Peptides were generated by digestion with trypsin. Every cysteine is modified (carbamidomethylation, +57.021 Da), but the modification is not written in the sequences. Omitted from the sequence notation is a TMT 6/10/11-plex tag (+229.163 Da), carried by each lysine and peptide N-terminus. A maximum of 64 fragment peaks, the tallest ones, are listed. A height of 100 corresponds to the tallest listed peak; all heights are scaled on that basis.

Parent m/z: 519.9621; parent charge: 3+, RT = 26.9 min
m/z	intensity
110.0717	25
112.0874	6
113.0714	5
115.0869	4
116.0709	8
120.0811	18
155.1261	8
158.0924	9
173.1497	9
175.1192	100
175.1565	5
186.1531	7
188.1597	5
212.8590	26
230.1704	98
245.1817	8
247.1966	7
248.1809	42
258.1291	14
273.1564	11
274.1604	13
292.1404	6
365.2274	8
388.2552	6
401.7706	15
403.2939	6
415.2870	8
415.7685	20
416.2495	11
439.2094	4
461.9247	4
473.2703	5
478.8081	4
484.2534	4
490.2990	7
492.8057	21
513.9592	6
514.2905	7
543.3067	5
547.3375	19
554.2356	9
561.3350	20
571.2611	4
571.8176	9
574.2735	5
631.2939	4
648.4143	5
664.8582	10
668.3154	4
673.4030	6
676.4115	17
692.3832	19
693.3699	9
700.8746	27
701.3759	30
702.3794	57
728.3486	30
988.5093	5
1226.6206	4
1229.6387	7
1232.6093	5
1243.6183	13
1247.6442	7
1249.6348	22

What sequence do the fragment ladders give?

Precursor m/z = 519.9621, charge = 3+, neutral mass = 1556.864 Da.

The y ladder begins at 19.018 (water plus a proton) and is read from the C-terminus:
y1 175.1192: +156.1014 = R
y? 574.2735: +399.1543 = an unassigned stretch
y? 631.2939: +57.0204 = G
y? 728.3486: +97.0547 = P
Last y ion to MH+: 829.52 = an unassigned stretch

We read the b series from the N-terminus, starting from a proton (1.007):
b1 416.2495: +415.2422 = W with the terminal +229.16
b2 473.2703: +57.0208 = G

Across the two ladders, b 473.2703 to the complement of y 728.3486: 357.26 = K(+229.16)

From these steps alone: WGKPG[399.1543 Da]R.

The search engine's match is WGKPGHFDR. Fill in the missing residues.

- HFD: calculated 399.154, observed 399.1543
Peptide mass: 1556.862 Da (calculated).

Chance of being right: 99%
Identified fragments: y1 at 175.1192, intact tag at 230.1704, y6 at 728.3486, imm(H) at 110.0717, b5++ at 492.8057, b3++ at 415.7685, b6++ at 561.3350, b8++ at 692.3832, imm(F) at 120.0811, b1 at 416.2495, int. PGHFD at 554.2356, y8++ at 571.8176, y1-NH3 at 158.0924, precursor-NH3+++ at 514.2905, imm(R-NH3) at 112.0874, a1 at 388.2552, int. PGH at 292.1404, precursor-H2O+++ at 513.9592, y4 at 574.2735, y7++ at 543.3067, b2 at 473.2703, y5 at 631.2939, int. PGHF at 439.2094